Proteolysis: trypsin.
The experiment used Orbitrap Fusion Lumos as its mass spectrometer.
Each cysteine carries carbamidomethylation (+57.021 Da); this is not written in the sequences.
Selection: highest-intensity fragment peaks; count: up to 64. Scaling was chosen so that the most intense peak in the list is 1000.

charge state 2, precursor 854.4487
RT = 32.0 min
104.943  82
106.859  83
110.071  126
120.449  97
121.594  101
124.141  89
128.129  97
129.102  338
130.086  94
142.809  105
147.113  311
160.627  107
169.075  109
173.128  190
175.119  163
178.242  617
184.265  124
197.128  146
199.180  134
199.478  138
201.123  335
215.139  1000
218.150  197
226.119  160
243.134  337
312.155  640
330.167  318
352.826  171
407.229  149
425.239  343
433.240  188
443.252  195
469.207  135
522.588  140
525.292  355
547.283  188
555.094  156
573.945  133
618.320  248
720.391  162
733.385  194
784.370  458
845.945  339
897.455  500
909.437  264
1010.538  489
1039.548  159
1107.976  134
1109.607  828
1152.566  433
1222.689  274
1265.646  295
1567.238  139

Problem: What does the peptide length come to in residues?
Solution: A total of 15 residues.

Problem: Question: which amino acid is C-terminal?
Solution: The residue is lysine (K).

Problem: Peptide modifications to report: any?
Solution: No, nothing to report.

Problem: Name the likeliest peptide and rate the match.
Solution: EISLLDKYQANNTAK
Chance of being right: 99%
Lower-ranked matches: n/a

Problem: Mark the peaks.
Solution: 215.139 a2; 312.155 b3-H2O; 1152.566 y10; 425.239 b4-H2O; 129.102 y1-H2O; 243.134 b2; 201.123 y2-NH3; 330.167 b3; 147.113 y1; 1265.646 y11; 909.437 y8; 618.320 y6; 218.150 y2; 443.252 b4; 733.385 y13++; 433.240 y4; 547.283 y5; 130.086 y1-NH3
Further peaks fit a co-eluting peptide: AAENTIVIISGDHNVR, 2+, precursor 854.95. Ions: 175.119 y1; 525.292 y4; 784.370 y7; 897.455 y8; 1010.538 y9; 1109.607 y10; 1222.689 y11